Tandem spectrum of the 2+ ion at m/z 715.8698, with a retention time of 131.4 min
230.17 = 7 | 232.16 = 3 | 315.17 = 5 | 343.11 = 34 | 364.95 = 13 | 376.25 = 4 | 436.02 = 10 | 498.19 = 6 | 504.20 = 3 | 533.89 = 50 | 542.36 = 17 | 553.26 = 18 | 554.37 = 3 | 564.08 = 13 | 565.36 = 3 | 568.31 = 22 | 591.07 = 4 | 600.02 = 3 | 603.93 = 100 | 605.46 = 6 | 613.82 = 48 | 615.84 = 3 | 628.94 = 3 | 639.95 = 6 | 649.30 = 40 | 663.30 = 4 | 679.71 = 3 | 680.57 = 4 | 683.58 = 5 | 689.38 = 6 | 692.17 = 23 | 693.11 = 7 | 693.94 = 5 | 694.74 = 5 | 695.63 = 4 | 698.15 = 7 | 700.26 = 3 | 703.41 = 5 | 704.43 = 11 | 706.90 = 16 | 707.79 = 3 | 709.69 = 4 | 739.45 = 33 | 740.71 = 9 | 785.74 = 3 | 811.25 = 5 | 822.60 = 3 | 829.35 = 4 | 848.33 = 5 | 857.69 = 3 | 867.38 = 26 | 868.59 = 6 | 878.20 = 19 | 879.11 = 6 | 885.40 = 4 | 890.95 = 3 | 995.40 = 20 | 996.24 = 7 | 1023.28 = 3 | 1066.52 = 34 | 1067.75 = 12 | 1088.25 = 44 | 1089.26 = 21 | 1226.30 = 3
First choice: (+229.16)-LPLWQQAC(+57.02)AD
P(correct): 99%
PTMs: a TMT 6/10/11-plex tag on the N-terminus and carbamidomethylation on C8
Molecular formula: C61[13C]4H100N15[15N]O18S
Precursor mass error: +1.7 ppm
Precursor neutral mass: 1429.725 Da
Specificity: one end was not made by the enzyme
Residues whose order the peaks leave open: P2-L3, C8-D10
Annotation:
230.17 = 7 <unknown> | 232.16 = 3 <unknown> | 315.17 = 5 <a1> | 343.11 = 34 <b1> | 364.95 = 13 <y3> | 376.25 = 4 <unknown> | 436.02 = 10 <y4> | 498.19 = 6 <unknown> | 504.20 = 3 <unknown> | 533.89 = 50 <unknown> | 542.36 = 17 <unknown> | 553.26 = 18 <b3> | 554.37 = 3 <b3 isotope> | 564.08 = 13 <y5> | 565.36 = 3 <unknown> | 568.31 = 22 <unknown> | 591.07 = 4 <unknown> | 600.02 = 3 <unknown> | 603.93 = 100 <unknown> | 605.46 = 6 <unknown> | 613.82 = 48 <unknown> | 615.84 = 3 <unknown> | 628.94 = 3 <unknown> | 639.95 = 6 <unknown> | 649.30 = 40 <unknown> | 663.30 = 4 <unknown> | 679.71 = 3 <unknown> | 680.57 = 4 <unknown> | 683.58 = 5 <unknown> | 689.38 = 6 <unknown> | 692.17 = 23 <y6> | 693.11 = 7 <y6 isotope> | 693.94 = 5 <unknown> | 694.74 = 5 <unknown> | 695.63 = 4 <unknown> | 698.15 = 7 <unknown> | 700.26 = 3 <unknown> | 703.41 = 5 <unknown> | 704.43 = 11 <unknown> | 706.90 = 16 <p-H2O^2+> | 707.79 = 3 <unknown> | 709.69 = 4 <unknown> | 739.45 = 33 <b4> | 740.71 = 9 <unknown> | 785.74 = 3 <unknown> | 811.25 = 5 <unknown> | 822.60 = 3 <unknown> | 829.35 = 4 <unknown> | 848.33 = 5 <unknown> | 857.69 = 3 <unknown> | 867.38 = 26 <b5> | 868.59 = 6 <unknown> | 878.20 = 19 <y7> | 879.11 = 6 <y7 isotope> | 885.40 = 4 <unknown> | 890.95 = 3 <unknown> | 995.40 = 20 <b6> | 996.24 = 7 <b6 isotope> | 1023.28 = 3 <unknown> | 1066.52 = 34 <b7> | 1067.75 = 12 <unknown> | 1088.25 = 44 <y9> | 1089.26 = 21 <y9 isotope> | 1226.30 = 3 <unknown>

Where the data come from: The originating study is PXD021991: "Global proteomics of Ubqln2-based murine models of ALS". Species in the dataset: Homo sapiens and Mus musculus. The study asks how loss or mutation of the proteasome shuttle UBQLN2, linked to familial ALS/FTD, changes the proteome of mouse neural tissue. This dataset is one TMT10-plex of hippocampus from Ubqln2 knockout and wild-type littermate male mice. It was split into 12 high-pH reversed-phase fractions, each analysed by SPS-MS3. Sample conditions: material: hippocampus; tmt channels: Ubqln2 knockout and wild type littermates mixed; method: TMT10-plex SPS-MS3, Orbitrap Fusion; fraction: 7. Protein digestion was performed with trypsin. Precursor fragmentation: CID. Fragment m/z values are accurate only to about 0.5.